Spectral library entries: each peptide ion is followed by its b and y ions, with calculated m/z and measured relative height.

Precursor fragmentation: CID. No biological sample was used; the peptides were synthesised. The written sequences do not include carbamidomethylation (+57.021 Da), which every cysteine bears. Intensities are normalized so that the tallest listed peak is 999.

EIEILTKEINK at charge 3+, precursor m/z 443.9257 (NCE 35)
131.081	1	y2++
147.113	4	y1
187.624	8	y3++
243.134	16	b2
252.145	14	y4++
261.156	12	y2
316.192	46	y5++
366.716	220	y6++
372.177	9	b3
374.240	43	y3
414.247	20	b7++
423.258	999	y7++
478.769	2	b8++
479.800	538	y8++
485.261	5	b4
503.282	203	y4
535.311	52	b9++
544.322	525	y9++
592.332	4	b10++
598.345	4	b5
600.864	5	y10++
631.377	1	y5
699.392	2	b6
732.425	1	y6
958.593	1	y8
1087.636	1	y9

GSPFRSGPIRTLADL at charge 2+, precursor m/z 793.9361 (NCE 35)
242.114	1	b3
247.129	2	y2
318.166	3	y3
345.172	1	b7++
389.182	1	b4
401.245	4	y7++
431.250	1	y4
450.240	1	b9++
478.282	1	y9++
528.291	27	b10++
532.298	3	y5
545.283	15	b5
578.815	10	b11++
599.849	9	y11++
632.315	8	b6
635.357	14	b12++
670.875	41	b13++
673.383	21	y12++
688.399	16	y6
689.337	13	b7
721.909	15	y13++
728.389	999	b14++
765.425	5	y14++
786.389	47	b8
898.536	13	y8
899.473	25	b9
955.557	16	y9
1042.589	35	y10
1055.574	3	b10
1156.622	2	b11
1198.690	2	y11
1269.706	1	b12
1340.743	1	b13
1345.759	1	y12
1442.811	1	y13

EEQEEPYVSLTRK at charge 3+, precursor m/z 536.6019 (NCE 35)
202.634	2	y3++
259.092	37	b2
259.176	37	y4++
302.692	44	y5++
352.227	25	y6++
387.151	23	b3
404.262	10	y3
433.758	9	y7++
482.285	512	y8++
516.194	14	b4
517.346	27	y4
546.806	648	y9++
604.378	31	y5
611.327	999	y10++
645.236	3	b5
675.357	226	y11++
703.446	9	y6
731.346	7	b12++
739.878	8	y12++
742.289	2	b6
866.509	2	y7
905.352	1	b7
963.562	1	y8
1091.453	1	b9
1204.537	1	b10

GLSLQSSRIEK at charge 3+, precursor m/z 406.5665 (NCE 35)
138.581	1	y2++
147.113	6	y1
171.113	73	b2
258.145	10	b3
273.174	2	y4++
276.155	1	y2
316.690	7	y5++
360.206	25	y6++
371.229	5	b4
415.230	5	b8++
424.235	43	y7++
480.777	59	y8++
499.287	2	b5
524.293	999	y9++
536.293	26	b10++
545.341	34	y4
580.835	1	y10++
632.373	1	y5
673.352	1	b7
719.405	1	y6

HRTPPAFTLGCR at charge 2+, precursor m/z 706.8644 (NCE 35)
294.167	447	b2
335.150	35	y2
377.189	48	y6++
392.171	129	y3
395.215	173	b3
404.217	46	b7++
461.234	39	y8++
492.268	82	b4
505.255	115	y4
509.761	103	y9++
511.283	109	b9++
539.793	41	b10++
560.284	300	y10++
589.320	113	b5
606.303	153	y5
619.809	200	b11++
638.335	272	y11++
660.358	230	b6
753.371	30	y6
807.426	97	b7
824.408	40	y7
908.474	160	b8
921.461	113	y8
1018.514	999	y9
1021.558	126	b9
1078.579	61	b10
1119.562	881	y10
1238.610	74	b11

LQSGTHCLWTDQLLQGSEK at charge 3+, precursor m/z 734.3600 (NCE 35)
242.150	82	b2
276.155	26	y2
312.659	8	b6++
329.182	22	b3
331.179	10	y6++
363.187	80	y3
386.203	9	b4
387.721	5	y7++
392.674	9	b7++
420.209	385	y4
449.216	28	b8++
451.751	42	y8++
487.251	15	b5
509.264	31	y9++
542.256	158	b9++
548.267	400	y5
559.788	71	y10++
592.779	163	b10++
624.310	34	b6
650.293	252	b11++
652.828	131	y11++
661.352	807	y6
714.322	234	b12++
770.864	613	b13++
774.436	323	y7
784.341	28	b7
789.385	26	y13++
827.406	335	b14++
857.914	24	y14++
891.436	433	b15++
897.425	125	b8
902.494	180	y8
908.438	22	y15++
919.946	148	b16++
936.949	121	y16++
963.462	125	b17++
980.465	999	y17++
1017.521	219	y9
1027.984	138	b18++
1044.494	34	y18++
1083.504	158	b9
1118.569	192	y10
1184.552	37	b10
1299.579	42	b11
1304.648	34	y11
1417.732	3	y12
1427.637	11	b12
1540.721	5	b13
1577.763	2	y13
1653.805	4	b14

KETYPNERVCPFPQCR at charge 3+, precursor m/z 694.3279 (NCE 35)
258.145	29	b2
280.634	4	y4++
310.158	2	b5++
335.150	2	y2
354.168	2	y5++
359.193	12	b3
367.179	1	b6++
402.695	13	y6++
463.208	5	y3
482.710	10	y7++
509.751	10	b8++
522.256	33	b4
559.285	11	b9++
560.261	55	y4
610.295	78	y9++
619.309	4	b5
639.301	26	b10++
674.816	34	y10++
687.827	3	b11++
707.329	5	y5
731.838	32	y11++
733.352	7	b6
761.361	47	b12++
780.364	587	y12++
804.382	54	y6
861.896	298	y13++
862.394	298	b7
873.917	19	b14++
912.419	999	y14++
953.932	13	b15++
964.413	20	y7
976.941	963	y15++
1018.495	2	b8
1063.481	12	y8
1117.564	1	b9
1219.582	1	y9
1462.668	1	y11
1521.715	1	b12

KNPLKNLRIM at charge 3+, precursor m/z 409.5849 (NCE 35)
150.058	41	y1
170.603	1	b3++
210.125	6	y3++
227.145	23	b4++
243.145	32	b2
263.142	37	y2
266.667	13	y4++
291.192	20	b5++
323.689	145	y5++
340.198	31	b3
348.214	21	b6++
387.736	135	y6++
404.756	9	b7++
419.243	245	y3
444.278	37	y7++
453.282	168	b4
482.806	37	b8++
492.805	999	y8++
532.328	277	y4
539.348	51	b9++
549.826	652	y9++
581.377	176	b5
646.370	491	y5
695.420	2	b6
774.465	65	y6
808.504	1	b7
887.549	6	y7

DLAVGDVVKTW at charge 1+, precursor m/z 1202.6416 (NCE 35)
399.224	50	b4
434.240	108	y3
456.245	32	b5
533.308	102	y4
571.272	103	b6
632.377	60	y5
670.341	355	b7
747.404	19	y6
769.409	310	b8
804.425	86	y7
897.504	49	b9
903.493	58	y8
974.531	67	y9
998.552	999	b10
1087.615	183	y10

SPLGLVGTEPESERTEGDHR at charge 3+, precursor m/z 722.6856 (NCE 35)
214.106	2	y3++
298.176	30	b3
307.138	1	y5++
312.178	352	y2
355.198	49	b4
427.205	9	y3
435.712	10	y7++
468.282	155	b5
484.226	14	y4
500.234	7	y8++
543.750	20	y9++
567.350	248	b6
608.271	14	y10++
613.269	3	y5
624.372	43	b7
656.797	165	y11++
714.317	102	y6
725.419	1	b8
726.870	1	b14++
771.843	162	y13++
777.394	4	b15++
800.353	999	y14++
841.915	83	b16++
849.888	697	y15++
854.462	55	b9
870.418	5	y7
870.426	5	b17++
906.430	144	y16++
927.939	581	b18++
934.940	395	y17++
951.515	1	b10
991.482	122	y18++
996.469	26	b19++
999.460	6	y8
1040.009	2	y19++
1080.557	7	b11
1086.492	3	y9
1167.589	3	b12
1215.535	2	y10
1296.632	3	b13
1312.588	1	y11

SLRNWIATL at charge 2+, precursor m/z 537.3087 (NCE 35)
201.123	10	b2
233.150	318	y2
236.137	1	b4++
304.187	147	y3
329.177	2	b5++
357.224	37	b3
385.719	16	b6++
417.271	42	y4
421.238	38	b7++
437.251	2	y7++
471.761	999	b8++
493.793	9	y8++
603.350	6	y5
657.347	98	b5
717.393	22	y6
770.431	551	b6
841.468	614	b7
873.494	29	y7
942.516	74	b8
986.578	1	y8

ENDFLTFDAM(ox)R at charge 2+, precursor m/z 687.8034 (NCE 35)
244.093	32	b2
322.154	30	y2
328.147	4	y5++
359.120	39	b3
378.671	1	y6++
393.191	79	y3
435.213	2	y7++
506.188	59	b4
508.218	387	y4
566.261	49	y9++
619.272	184	b5
623.282	30	y10++
655.287	622	y5
720.320	84	b6
756.334	999	y6
867.388	54	b7
869.419	373	y7
982.415	38	b8
1016.487	89	y8
1053.452	14	b9
1131.514	79	y9
1200.488	24	b10
1245.557	6	y10